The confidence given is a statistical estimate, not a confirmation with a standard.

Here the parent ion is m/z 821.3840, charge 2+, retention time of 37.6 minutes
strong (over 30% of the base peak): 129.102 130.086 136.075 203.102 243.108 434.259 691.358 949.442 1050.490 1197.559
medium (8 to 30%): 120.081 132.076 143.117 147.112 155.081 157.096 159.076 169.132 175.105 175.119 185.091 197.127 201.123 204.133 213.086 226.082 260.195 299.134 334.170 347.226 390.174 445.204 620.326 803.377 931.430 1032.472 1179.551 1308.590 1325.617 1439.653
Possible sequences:
1) TTNQFTEEAE(+57.02)SSLK - highly likely, 90%
Theoretical neutral mass: 1640.7530 Da
Intensity explained: 75%
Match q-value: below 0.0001
Protein: ATP synthase subunit alpha, chloroplastic (atpA, A0T0F1)
Protein positions: 478-491
Taxon: Phaeodactylum tricornutum
Order not shown by the fragments: none
Interpreted peaks:
immonium F: 120.081
y1-H2O: 129.102
y1-NH3: 130.086
y1: 147.112
a2: 175.105
b2-H2O: 185.091
internal-SL: 201.123
b2: 203.102
internal-NQ: 243.108
y2: 260.195
b3-H2O: 299.134
y3: 347.226
internal-NQF: 390.174
y4: 434.259
b4: 445.204
y5: 620.326
y6: 691.358
y7-NH3: 803.377
y8-H2O: 931.430
y8: 949.442
y9-H2O: 1032.472
y9: 1050.490
y10-H2O: 1179.551
y10: 1197.559
y11-NH3: 1308.590
y11: 1325.617
y12: 1439.653

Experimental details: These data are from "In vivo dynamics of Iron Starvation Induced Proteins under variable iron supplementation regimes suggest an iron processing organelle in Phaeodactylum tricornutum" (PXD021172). Organism(s): Phaeodactylum tricornutum. The sample: material: cells. The digesting enzyme was trypsin. Spectra were acquired on Q Exactive Plus.